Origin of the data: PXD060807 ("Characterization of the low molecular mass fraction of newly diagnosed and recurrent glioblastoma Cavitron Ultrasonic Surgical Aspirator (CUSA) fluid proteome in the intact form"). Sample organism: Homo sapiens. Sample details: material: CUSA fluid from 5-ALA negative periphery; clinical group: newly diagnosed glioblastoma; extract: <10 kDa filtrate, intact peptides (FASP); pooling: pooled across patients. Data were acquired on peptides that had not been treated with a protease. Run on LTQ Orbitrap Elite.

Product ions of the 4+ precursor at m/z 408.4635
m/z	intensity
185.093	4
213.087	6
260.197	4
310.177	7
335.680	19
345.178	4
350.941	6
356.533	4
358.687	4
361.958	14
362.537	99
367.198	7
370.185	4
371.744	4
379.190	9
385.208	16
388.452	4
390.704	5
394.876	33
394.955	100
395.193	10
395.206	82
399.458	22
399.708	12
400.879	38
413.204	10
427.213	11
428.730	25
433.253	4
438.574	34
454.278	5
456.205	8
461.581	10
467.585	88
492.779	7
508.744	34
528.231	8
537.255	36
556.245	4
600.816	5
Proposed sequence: ETSLDTKSVSEGHLK
Match probability: 0.99
Theoretical neutral mass: 1629.8210 Da
Explained intensity: 45%
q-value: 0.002
Fragment annotation:
b2-H2O: 213.087
y2: 260.197
y6++: 335.680
int(DTK): 345.178
y13++++: 350.941
y10+++: 362.537
b7-H2O++: 379.190
y11+++: 400.879
b4-H2O: 413.204
y8++: 428.730
y12+++: 438.574
y4: 454.278
y13+++: 467.585
y9++: 492.779
b5-H2O: 528.231
y11++: 600.816